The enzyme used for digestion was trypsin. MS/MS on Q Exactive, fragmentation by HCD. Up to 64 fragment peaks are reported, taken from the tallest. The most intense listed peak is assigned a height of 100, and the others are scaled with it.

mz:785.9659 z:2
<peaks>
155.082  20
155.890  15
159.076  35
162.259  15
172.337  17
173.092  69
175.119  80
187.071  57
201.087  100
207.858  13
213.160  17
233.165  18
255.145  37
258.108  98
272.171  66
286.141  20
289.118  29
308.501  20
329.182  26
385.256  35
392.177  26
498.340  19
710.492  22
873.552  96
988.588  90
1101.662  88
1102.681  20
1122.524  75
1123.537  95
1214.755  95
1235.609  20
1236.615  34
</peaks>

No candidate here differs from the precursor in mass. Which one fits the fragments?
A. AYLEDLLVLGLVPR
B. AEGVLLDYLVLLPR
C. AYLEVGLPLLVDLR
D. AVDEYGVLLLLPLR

Best fit: B
Counting the matched b and y ions gives 2 for A, 11 for B, 1 for C and 4 for D.

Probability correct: 99%
Matched peaks: 201.09 [b2]; 258.11 [b3]; 873.55 [y7]; 1214.76 [y10]; 988.59 [y8]; 1101.66 [y9]; 175.12 [y1]; 173.09 [a2]; 272.17 [y2]; 187.07 [internal-EG]; 255.15 [y2-NH3]; 159.08 [internal-EG-CO]; 385.26 [y3]; 710.49 [y6]; 286.14 [internal-EGV]; 498.34 [y4]; 213.16 [internal-VL]